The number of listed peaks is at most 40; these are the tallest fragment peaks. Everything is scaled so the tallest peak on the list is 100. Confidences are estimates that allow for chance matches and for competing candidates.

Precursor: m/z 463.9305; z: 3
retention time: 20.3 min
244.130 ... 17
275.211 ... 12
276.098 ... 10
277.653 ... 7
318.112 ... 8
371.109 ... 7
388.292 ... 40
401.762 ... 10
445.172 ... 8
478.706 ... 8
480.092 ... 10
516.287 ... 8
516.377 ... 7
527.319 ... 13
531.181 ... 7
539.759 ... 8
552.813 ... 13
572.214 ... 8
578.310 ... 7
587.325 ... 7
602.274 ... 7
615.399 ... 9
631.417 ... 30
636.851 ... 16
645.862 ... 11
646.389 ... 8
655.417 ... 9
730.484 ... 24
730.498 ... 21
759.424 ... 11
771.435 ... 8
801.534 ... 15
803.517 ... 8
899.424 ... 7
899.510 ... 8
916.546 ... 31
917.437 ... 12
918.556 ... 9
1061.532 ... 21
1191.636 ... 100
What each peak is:
1191.64 → y11
388.29 → y3
916.55 → y8
631.42 → y5
730.48 → y6
244.13 → int. DK
636.85 → y12-H2O²⁺
801.53 → y7
552.81 → y10²⁺
275.21 → y2
645.86 → y12²⁺
318.11 → int. MDA
899.51 → y8-NH3
516.38 → y4
587.33 → y11-H2O²⁺
Putative IDs:
* VVSGMDAVDKIKK (99%)
Monoisotopic mass: 1388.7697 Da
Error: -0.0 ppm
Backbone bonds with an ion: 10 of 12
Source protein: Probable peptidyl-prolyl cis-trans isomerase (ppi, Q57D43)
Organism: Brucella abortus
Order not shown by the fragments: G4-M5

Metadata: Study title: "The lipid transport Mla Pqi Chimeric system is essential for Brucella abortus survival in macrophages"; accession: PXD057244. Taxon: Brucella abortus. Conditions of this sample: material: cell lysate; extract: Strep-tag affinity pull-down of MpcA (MagStrep XT beads). Protease: trypsin. The mass spectrometer was timsTOF Pro.